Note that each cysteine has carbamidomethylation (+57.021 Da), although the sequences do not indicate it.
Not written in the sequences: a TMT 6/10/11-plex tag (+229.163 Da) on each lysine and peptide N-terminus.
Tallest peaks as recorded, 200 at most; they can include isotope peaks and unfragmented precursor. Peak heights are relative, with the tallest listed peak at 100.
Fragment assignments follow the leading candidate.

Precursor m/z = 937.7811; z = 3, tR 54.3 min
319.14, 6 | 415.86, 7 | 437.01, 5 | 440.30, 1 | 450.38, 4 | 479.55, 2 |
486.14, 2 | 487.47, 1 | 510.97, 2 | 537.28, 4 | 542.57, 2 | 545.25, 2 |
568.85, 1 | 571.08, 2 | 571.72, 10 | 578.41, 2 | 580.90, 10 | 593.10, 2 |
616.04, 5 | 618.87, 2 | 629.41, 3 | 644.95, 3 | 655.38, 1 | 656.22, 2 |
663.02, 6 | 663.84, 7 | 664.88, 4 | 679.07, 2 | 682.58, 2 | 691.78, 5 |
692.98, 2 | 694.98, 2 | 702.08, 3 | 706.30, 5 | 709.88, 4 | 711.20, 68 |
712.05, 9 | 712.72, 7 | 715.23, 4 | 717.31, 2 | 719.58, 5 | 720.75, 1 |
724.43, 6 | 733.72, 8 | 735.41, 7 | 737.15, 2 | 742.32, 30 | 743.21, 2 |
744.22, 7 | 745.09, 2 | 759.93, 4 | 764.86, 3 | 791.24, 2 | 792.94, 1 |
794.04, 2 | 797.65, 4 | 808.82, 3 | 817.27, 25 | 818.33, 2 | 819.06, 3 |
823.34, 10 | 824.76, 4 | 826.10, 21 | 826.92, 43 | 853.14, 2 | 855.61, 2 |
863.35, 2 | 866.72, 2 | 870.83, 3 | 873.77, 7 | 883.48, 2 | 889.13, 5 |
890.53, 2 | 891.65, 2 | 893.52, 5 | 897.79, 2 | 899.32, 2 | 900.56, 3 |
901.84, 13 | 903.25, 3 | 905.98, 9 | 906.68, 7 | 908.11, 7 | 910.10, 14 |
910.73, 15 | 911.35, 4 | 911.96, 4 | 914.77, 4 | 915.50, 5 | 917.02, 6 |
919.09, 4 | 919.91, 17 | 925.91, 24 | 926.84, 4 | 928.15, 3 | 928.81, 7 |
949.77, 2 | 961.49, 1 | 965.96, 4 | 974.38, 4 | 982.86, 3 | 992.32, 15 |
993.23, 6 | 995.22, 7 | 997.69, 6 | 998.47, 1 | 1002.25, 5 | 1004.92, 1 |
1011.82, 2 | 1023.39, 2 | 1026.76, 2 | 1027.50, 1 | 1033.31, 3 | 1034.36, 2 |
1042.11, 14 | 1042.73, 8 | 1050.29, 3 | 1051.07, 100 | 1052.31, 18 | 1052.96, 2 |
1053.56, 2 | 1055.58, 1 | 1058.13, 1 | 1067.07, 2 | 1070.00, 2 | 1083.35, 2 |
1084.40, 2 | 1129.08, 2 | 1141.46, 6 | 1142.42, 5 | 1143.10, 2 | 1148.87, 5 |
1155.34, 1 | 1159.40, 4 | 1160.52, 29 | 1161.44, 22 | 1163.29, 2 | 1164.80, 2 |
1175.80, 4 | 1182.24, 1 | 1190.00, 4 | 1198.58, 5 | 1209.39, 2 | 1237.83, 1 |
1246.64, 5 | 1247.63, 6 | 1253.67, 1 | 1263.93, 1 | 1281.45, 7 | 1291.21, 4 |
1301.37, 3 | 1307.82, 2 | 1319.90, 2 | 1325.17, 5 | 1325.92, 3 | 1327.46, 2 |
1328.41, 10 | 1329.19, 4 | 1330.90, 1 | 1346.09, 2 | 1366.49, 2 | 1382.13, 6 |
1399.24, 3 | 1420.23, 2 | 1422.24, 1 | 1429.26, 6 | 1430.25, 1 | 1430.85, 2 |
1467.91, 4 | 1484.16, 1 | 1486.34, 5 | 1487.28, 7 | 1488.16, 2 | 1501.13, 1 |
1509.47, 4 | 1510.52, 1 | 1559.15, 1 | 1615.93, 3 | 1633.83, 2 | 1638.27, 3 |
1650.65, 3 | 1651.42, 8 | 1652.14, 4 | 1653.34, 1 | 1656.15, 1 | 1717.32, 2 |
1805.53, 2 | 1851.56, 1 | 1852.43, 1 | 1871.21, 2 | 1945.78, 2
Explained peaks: 319.14 [y3], 571.72 [y13²⁺ or b10-H2O²⁺], 580.90 [b10²⁺], 691.78 [y16²⁺], 711.20 [b5], 712.05 [b5 M+1], 742.32 [y17²⁺], 817.27 [y19-H2O²⁺], 823.34 [y9], 826.10 [y19²⁺], 901.84 [y21-NH3²⁺ or y21-H2O²⁺], 910.73 [y21²⁺], 974.38 [b8-H2O], 992.32 [b8], 993.23 [b8 M+1], 1002.25 [y23²⁺], 1042.11 [y24-H2O²⁺ or y24-NH3²⁺], 1051.07 [y24²⁺], 1160.52 [b10], 1161.44 [b10 M+1], 1198.58 [y27²⁺], 1328.41 [b12], 1651.42 [y19]
Proposed sequence: GEPPTPPSPAPATGPSGSSSGSSEGSSGR 0.99
Modified residues: only the fixed ones
Molecular formula: C112[13C]4H184N33[15N]O47
Calculated mass: 2810.3158 Da
Intensity explained: 41%
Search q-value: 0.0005
Species: Mus musculus
Observed mass: 2810.321 Da

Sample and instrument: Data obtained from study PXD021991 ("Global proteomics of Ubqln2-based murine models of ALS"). Species listed for the study: Homo sapiens and Mus musculus. Sample details: material: hippocampus; tmt channels: Ubqln2 knockout and wild type littermates mixed; method: TMT10-plex SPS-MS3, Orbitrap Fusion; fraction: 6. Proteins were digested with trypsin. The fragments were produced by CID. Fragment tolerance: 0.5 m/z.